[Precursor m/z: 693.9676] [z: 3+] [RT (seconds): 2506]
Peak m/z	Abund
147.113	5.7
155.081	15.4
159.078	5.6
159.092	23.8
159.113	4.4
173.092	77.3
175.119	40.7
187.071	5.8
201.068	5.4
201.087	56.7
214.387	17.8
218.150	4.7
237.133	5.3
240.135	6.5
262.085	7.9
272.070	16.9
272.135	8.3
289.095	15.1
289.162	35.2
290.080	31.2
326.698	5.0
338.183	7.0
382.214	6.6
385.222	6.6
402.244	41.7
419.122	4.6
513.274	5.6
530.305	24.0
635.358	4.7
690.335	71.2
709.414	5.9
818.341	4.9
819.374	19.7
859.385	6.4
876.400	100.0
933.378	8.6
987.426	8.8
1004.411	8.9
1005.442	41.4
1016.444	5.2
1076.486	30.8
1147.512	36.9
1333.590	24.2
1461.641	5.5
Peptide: AEEC[+57.0215]EKWAAEGEC[+57.0215]QINR
Estimated confidence: high
Chemical formula: C84H130N26O32S2 | Error: +1.1 ppm | Intensity explained: 87% | Bonds covered: 12 of 16 | Neutral mass: 2078.881 Da
Interpreted peaks:
- y1, 175.12
- y2, 289.16
- y3, 402.24
- y4, 530.31
- y5, 690.34
- y6, 819.37
- y7, 876.40
- y8, 1005.44
- y9, 1076.49
- y10, 1147.51
- y11, 1333.59
- b2, 201.09
- b7, 933.38
- b8, 1004.41
- y2-NH3, 272.14
- y3-NH3, 385.22
- y4-NH3, 513.27
- y8-H2O, 987.43
- a2, 173.09
- internal EG-CO, 159.08
- internal EG, 187.07
- internal EC[+57.0215]-CO, 262.09
- internal EC[+57.0215]-H2O, 272.07
- internal C[+57.0215]Q, 289.10
- internal EC[+57.0215], 290.08
- internal EEC[+57.0215], 419.12
- imm W, 159.09

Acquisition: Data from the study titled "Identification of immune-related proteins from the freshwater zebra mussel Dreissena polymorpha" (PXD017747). Sample species: Dreissena polymorpha. The proteins underwent trypsin digestion. MS/MS acquired on Q Exactive HF.